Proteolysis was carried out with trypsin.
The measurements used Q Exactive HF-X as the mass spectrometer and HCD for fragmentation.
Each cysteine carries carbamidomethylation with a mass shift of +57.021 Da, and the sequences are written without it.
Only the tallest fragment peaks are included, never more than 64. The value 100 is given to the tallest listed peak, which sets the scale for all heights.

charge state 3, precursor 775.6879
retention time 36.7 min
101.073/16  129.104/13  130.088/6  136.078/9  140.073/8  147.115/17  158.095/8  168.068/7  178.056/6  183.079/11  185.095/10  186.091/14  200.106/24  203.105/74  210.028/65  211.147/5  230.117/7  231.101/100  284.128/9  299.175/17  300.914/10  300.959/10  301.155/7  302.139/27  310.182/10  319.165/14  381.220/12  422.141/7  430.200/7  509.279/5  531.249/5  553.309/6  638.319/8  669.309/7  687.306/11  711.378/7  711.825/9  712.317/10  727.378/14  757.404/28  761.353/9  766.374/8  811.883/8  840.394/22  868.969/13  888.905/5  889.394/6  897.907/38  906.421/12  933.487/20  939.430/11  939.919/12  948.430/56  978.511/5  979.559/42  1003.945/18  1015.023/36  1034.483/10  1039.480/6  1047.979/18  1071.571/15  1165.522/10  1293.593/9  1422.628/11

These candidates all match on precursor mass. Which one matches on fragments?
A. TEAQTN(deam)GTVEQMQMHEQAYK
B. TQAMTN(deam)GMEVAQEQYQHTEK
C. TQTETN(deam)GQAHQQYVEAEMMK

A, peptide TEAQTN(deam)GTVEQMQMHEQAYK. The b and y ions that match come to 20 for A, 3 for B and 2 for C.

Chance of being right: 0.99
Matched peaks:
147.115,y1 +K
310.182,y2 +Y
381.220,y3 +A
509.279,y4 +Q
638.319,y5 +E
906.421,y7 +MH
1034.483,y8 +Q
1165.522,y9 +M
1293.593,y10 +Q
1422.628,y11 +E
711.825,y11^2
761.353,y12^2 +V
811.883,y13^2 +T
840.394,y14^2 +G
897.907,y15^2 +N(deam)
948.430,y16^2 +T
1047.979,y18^2 +AQ
231.101,b2 +TE
302.139,b3 +A
430.200,b4 +Q
531.249,b5 +T
129.104,y1-H2O
130.088,y1-NH3
889.394,y7-NH3
888.905,y15-H2O^2
939.430,y16-H2O^2
939.919,y16-NH3^2
1003.945,y17-NH3^2
1039.480,y18-NH3^2
284.128,b3-H2O
203.105,a2
200.106,internal-AQ
230.117,internal-QT
301.155,internal-AQT
101.073,imm. Q
136.078,imm. Y